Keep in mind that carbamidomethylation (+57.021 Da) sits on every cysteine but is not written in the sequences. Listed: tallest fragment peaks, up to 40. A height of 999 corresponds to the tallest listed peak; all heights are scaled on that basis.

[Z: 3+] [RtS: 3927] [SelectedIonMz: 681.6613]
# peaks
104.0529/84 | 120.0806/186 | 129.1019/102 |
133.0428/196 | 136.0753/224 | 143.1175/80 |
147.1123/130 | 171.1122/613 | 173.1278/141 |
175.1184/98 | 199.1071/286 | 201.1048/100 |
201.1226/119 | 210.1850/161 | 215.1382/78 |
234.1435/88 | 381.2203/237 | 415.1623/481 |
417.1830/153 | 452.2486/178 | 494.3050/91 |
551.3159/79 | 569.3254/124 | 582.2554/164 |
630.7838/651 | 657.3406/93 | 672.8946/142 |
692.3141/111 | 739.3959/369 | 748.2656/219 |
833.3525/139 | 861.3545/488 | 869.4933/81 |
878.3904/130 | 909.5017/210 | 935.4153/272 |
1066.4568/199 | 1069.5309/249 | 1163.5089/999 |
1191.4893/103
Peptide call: MYSHDNIICGITSVAFSK
Match probability: 0.99
Other possibilities: none in contention
Modifications: only the fixed ones | Formula: C89H139N23O28S2 | Intensity explained: 35% | Backbone bonds with an ion: 10 of 17 | From protein: Guanine nucleotide-binding protein subunit beta-1 (LOC116297525, A0A6P8I946) | Neutral mass: 2041.962 Da
Explained peaks:
861.3545: b7
739.3959: y7
1069.5309: y10
136.0753: imm(Y)
748.2656: b6
909.5017: y9
133.0428: imm(C(cam))
120.0806: imm(F)
452.2486: y4
833.3525: a7
147.1123: y1
1191.4893: b10
129.1019: y1-H2O
234.1435: y2
104.0529: imm(M)
551.3159: y5

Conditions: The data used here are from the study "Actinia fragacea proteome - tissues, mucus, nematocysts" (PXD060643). The sample comes from Actinia fragacea. Proteome survey of the sea anemone Actinia fragacea, comparing the venomous nematocyst extract with four tissues (acrorhagi, tentacles, mesenteric filaments, column) and mucus secretion. Nematocysts were isolated from pooled tentacles of specimen batches, and tissues and mucus were dissected from three specimens, to catalogue toxins, antimicrobial peptides and other bioactive proteins. The sample: material: nematocysts; extract: SDT buffer protein extract, trypsin digest. Enzyme: trypsin. Data were collected on Q Exactive HF.